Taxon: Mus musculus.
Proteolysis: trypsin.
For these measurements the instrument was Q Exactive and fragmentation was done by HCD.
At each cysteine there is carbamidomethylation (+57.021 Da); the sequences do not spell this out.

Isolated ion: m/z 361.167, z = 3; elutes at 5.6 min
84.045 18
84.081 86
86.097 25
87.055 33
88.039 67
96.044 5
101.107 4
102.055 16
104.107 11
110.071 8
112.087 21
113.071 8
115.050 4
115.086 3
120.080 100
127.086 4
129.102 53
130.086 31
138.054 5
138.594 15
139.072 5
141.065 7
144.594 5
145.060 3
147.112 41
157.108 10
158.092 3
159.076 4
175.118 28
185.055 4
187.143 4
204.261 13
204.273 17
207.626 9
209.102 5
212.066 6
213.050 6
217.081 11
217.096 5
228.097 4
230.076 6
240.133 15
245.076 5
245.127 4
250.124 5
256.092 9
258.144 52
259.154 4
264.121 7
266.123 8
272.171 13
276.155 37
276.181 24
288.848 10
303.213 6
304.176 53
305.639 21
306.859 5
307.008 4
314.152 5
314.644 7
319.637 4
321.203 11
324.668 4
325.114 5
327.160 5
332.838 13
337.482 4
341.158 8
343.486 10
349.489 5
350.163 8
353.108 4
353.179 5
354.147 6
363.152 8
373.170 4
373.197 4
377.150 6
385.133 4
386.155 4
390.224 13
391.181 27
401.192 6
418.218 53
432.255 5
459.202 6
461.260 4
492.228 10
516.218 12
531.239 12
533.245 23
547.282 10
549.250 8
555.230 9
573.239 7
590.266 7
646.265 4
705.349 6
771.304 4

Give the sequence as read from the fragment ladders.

Charge 3+ and m/z 361.167 put the neutral mass of the precursor at 1080.479 Da.

y series from the C-terminal end, starting value H2O + H+ (19.018):
y1 147.112: +128.094 = K
y2 276.155: +129.043 = E
y3 391.181: +115.026 = D
y4 492.228: +101.047 = T
y5 549.250: +57.022 = G
From the last y ion to the whole peptide (MH+): 532.24 = residues left unassigned

The b series is read from the N-terminus and starts from a proton (1.007):
b2 304.176: +303.169 = maybe F + R; order not shown
b3 418.218: +114.042 = N
b4 533.245: +115.027 = D
b5 590.266: +57.021 = G

Together the steps give <gap 303.169>NDGTDEK, with each open stretch written as its mass.

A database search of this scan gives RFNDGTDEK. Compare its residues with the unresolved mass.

303.169 = RF (calculated 303.170)
Peptide mass: 1080.484 Da (calculated).

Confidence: 0.99
Matched peaks:
147.112,y1
276.155,y2
391.181,y3
492.228,y4
549.250,y5
304.176,b2
418.218,b3
533.245,b4
590.266,b5
129.102,y1-H2O
130.086,y1-NH3
258.144,y2-H2O
373.170,y3-H2O
531.239,y5-H2O
266.123,y5-H2O++
646.265,y6-H2O
401.192,b3-NH3
516.218,b4-NH3
573.239,b5-NH3
276.181,a2
390.224,a3
84.045,imm. E-H2O
84.081,imm. K-NH3
87.055,imm. N
88.039,imm. D
101.107,imm. K
102.055,imm. E
112.087,imm. R-NH3
120.080,imm. F